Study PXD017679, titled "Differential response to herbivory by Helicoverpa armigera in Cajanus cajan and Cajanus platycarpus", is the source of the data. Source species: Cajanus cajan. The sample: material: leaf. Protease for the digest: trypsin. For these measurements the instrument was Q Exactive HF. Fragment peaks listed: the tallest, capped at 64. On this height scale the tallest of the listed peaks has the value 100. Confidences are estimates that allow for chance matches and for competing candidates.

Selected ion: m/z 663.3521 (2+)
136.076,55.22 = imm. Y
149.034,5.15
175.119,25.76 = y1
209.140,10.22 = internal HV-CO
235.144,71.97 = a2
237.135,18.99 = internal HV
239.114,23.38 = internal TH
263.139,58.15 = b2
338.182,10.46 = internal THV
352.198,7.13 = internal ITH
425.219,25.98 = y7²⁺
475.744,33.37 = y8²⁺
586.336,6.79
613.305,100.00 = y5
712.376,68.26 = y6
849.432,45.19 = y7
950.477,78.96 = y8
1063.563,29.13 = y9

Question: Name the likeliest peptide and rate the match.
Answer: VYITHVHTAER [firm]